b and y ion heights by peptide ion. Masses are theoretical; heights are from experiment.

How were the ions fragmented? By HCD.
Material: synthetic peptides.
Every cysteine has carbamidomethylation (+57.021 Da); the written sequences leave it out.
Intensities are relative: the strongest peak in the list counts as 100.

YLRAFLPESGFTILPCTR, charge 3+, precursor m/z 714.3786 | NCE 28
[
533.2501 : 100 y(4)
646.3341 : 56 y(5)
764.4454 : 45 b(6)
860.4658 : 37 y(7)
759.4182 : 35 y(6)
1134.5942 : 22 b(10)
691.8588 : 16 b(12) 2+
990.5407 : 15 b(8)
267.1287 : 12 y(4) 2+
1077.5728 : 10 b(9)
567.8007 : 8 b(10) 2+
1281.6626 : 8 b(11)
641.3350 : 7 b(11) 2+
431.2527 : 6 b(7) 2+
651.3613 : 6 b(5)
689.3452 : 6 y(12) 2+
1007.5342 : 6 y(8)
323.6707 : 5 y(5) 2+
748.4008 : 5 b(13) 2+
1064.5558 : 5 y(9)
1151.5878 : 5 y(10)
175.1190 : 4 y(1)
495.7740 : 4 b(8) 2+
539.2900 : 4 b(9) 2+
1382.7103 : 3 b(12)
436.1973 : 2 y(3)
804.9429 : 2 b(14) 2+
1280.6304 : 2 y(11)
276.1666 : 1 y(2)
430.7366 : 1 y(7) 2+
]

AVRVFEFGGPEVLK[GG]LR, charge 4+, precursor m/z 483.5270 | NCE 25
[
702.3933 : 100 b(6)
643.4250 : 92 y(4)
530.3409 : 86 y(3)
484.7980 : 67 y(7) 2+
541.8195 : 57 y(9) 2+
615.3537 : 52 y(10) 2+
288.2030 : 38 y(2)
573.3508 : 35 b(5)
742.4934 : 30 y(5)
513.3087 : 26 y(8) 2+
322.2161 : 22 y(4) 2+
351.7003 : 22 b(6) 2+
595.3036 : 17 b(11) 2+
963.5047 : 17 b(9)
426.2823 : 12 b(4)
175.1190 : 11 y(1)
410.5715 : 10 y(10) 3+
482.2560 : 10 b(9) 2+
849.4617 : 10 b(7)
371.7503 : 9 y(5) 2+
587.6650 : 8 y(14) 3+
871.5359 : 8 y(6)
287.1790 : 7 b(5) 2+
906.4832 : 7 b(8)
323.5344 : 6 y(7) 3+
327.2139 : 6 b(3)
425.2345 : 6 b(7) 2+
679.8750 : 6 y(11) 2+
1189.6000 : 6 b(11)
171.1128 : 5 b(2)
265.6741 : 5 y(3) 2+
453.7452 : 5 b(8) 2+
968.5887 : 5 y(7)
530.7823 : 4 b(10) 2+
644.8379 : 4 b(12) 2+
342.5416 : 3 y(8) 3+
1082.6317 : 3 y(9)
620.6879 : 2 y(15) 3+
753.4092 : 2 y(12) 2+
1025.6102 : 2 y(8)
361.5487 : 1 y(9) 3+
]

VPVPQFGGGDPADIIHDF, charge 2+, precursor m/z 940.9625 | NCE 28
[
793.3677 : 100 y(15) 2+
418.1721 : 64 y(3)
927.4570 : 39 y(8)
197.1284 : 37 b(2)
954.4680 : 28 b(10)
296.1969 : 21 b(3)
858.4230 : 19 b(17) 2+
1585.7281 : 16 y(15)
531.2562 : 14 y(4)
800.9095 : 14 b(16) 2+
1213.5483 : 11 y(12)
1463.7529 : 11 b(15)
644.3402 : 10 y(5)
891.4283 : 9 y(17) 2+
1360.6168 : 9 y(13)
1237.5848 : 8 b(13)
521.3082 : 6 b(5)
668.3766 : 6 b(6)
842.9019 : 6 y(16) 2+
1350.6688 : 6 b(14)
759.3672 : 4 y(6)
393.2496 : 3 b(4)
725.3981 : 3 b(7)
1156.5270 : 3 y(11)
1042.4840 : 2 y(9)
1099.5055 : 2 y(10)
1684.7965 : 2 y(16)
281.1132 : 1 y(2)
744.8413 : 1 y(14) 2+
782.4196 : 1 b(8)
839.4410 : 1 b(9)
1122.5579 : 1 b(12)
]

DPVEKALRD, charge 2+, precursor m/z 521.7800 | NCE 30
[
464.2665 : 100 y(8) 2+
731.4046 : 22 y(6)
602.3621 : 11 y(5)
474.2671 : 10 y(4)
134.0448 : 7 y(1)
415.7402 : 7 y(7) 2+
830.4730 : 7 y(7)
213.0870 : 6 b(2)
312.1554 : 5 b(3)
441.1980 : 5 b(4)
455.2613 : 5 b(8) 2+
403.2299 : 3 y(3)
290.1459 : 1 y(2)
366.2060 : 1 y(6) 2+
640.3301 : 1 b(6)
]

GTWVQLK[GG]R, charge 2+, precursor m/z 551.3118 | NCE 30
[
658.3995 : 100 y(4)
757.4679 : 66 y(5)
530.3409 : 33 y(3)
345.1557 : 19 b(3)
417.2568 : 16 y(2)
943.5472 : 16 y(6)
472.2773 : 13 y(6) 2+
175.1190 : 10 y(1)
444.2242 : 5 b(4)
464.2560 : 5 b(7) 2+
159.0764 : 4 b(2)
379.2376 : 3 y(5) 2+
522.8011 : 3 y(7) 2+
927.5047 : 2 b(7)
]

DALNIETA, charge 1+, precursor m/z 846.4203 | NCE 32
[
414.1983 : 100 b(4)
300.1554 : 65 b(3)
527.2824 : 41 b(5)
187.0713 : 33 b(2)
191.1026 : 8 y(2)
656.3250 : 5 b(6)
320.1452 : 4 y(3)
433.2293 : 2 y(4)
757.3727 : 2 b(7)
]

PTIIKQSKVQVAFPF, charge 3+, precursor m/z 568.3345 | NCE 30
[
263.1390 : 100 y(2)
720.9323 : 16 b(13) 2+
647.3981 : 12 b(12) 2+
312.1918 : 11 b(3)
199.1077 : 10 b(2)
166.0863 : 9 y(1)
410.2074 : 6 y(3)
425.2758 : 6 b(4)
562.3453 : 3 b(10) 2+
611.8795 : 3 b(11) 2+
681.4294 : 2 b(6)
696.4059 : 2 y(12) 2+
768.4614 : 2 b(7)
553.3708 : 1 b(5)
995.6248 : 1 b(9)
]

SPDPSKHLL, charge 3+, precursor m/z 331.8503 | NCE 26
[
347.7159 : 100 y(6) 2+
694.4246 : 73 y(6)
185.0921 : 60 b(2)
453.7558 : 32 y(8) 2+
300.1190 : 26 b(3)
382.2449 : 24 y(3)
405.2294 : 20 y(7) 2+
597.3719 : 20 y(5)
132.1019 : 15 y(1)
245.1860 : 13 y(2)
809.4516 : 13 y(7)
510.3398 : 7 y(4)
375.1825 : 3 b(7) 2+
431.7245 : 3 b(8) 2+
612.2988 : 2 b(6)
]

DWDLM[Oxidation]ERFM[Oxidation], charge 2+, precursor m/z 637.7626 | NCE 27
[
973.4117 : 100 y(7)
417.1405 : 70 b(3)
745.3008 : 63 y(5)
302.1135 : 59 b(2)
598.2654 : 45 y(4)
858.3848 : 42 y(6)
469.2228 : 19 y(3)
166.0532 : 16 y(1)
313.1216 : 15 y(2)
530.2245 : 11 b(4)
580.2492 : 9 y(8) 2+
962.4036 : 9 b(7)
429.6960 : 7 y(6) 2+
1109.4720 : 6 b(8)
677.2599 : 5 b(5)
487.2095 : 4 y(7) 2+
373.1540 : 2 y(5) 2+
806.3026 : 2 b(6)
]

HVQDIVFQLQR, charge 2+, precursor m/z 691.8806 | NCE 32
[
1146.6266 : 100 y(9)
237.1346 : 74 b(2)
692.3726 : 58 b(6)
691.3886 : 34 y(5)
1018.5680 : 26 y(8)
1245.6949 : 26 y(10)
903.5411 : 23 y(7)
790.4570 : 21 y(6)
480.2201 : 13 b(4)
175.1190 : 9 y(1)
593.3042 : 9 b(5)
544.3202 : 5 y(4)
303.1775 : 4 y(2)
365.1932 : 4 b(3)
416.2616 : 3 y(3)
839.4410 : 2 b(7)
967.4996 : 2 b(8)
]

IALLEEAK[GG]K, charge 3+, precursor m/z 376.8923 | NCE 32
[
185.1284 : 100 b(2)
389.2507 : 71 y(2)
718.3730 : 39 y(5)
298.2125 : 35 b(3)
460.2878 : 33 y(3)
589.3304 : 29 y(4)
831.4570 : 23 y(6)
147.1128 : 13 y(1)
411.2966 : 3 b(4)
416.2322 : 2 y(6) 2+
]

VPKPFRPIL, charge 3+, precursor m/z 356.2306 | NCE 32
[
742.4610 : 100 y(6)
371.7342 : 6 y(6) 2+
645.4083 : 6 y(5)
132.1019 : 3 y(1)
342.2387 : 3 y(3)
870.5560 : 3 y(7)
435.7816 : 2 y(7) 2+
498.3398 : 2 y(4)
725.4457 : 2 b(6)
]

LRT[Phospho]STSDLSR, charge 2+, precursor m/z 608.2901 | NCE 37
[
375.2350 : 100 y(3)
175.1190 : 62 y(1)
765.3737 : 57 y(7)
841.3452 : 31 b(7)
270.1924 : 22 b(2)
678.3417 : 18 y(6)
577.2940 : 14 y(5)
262.1510 : 10 y(2)
490.2620 : 8 y(4)
]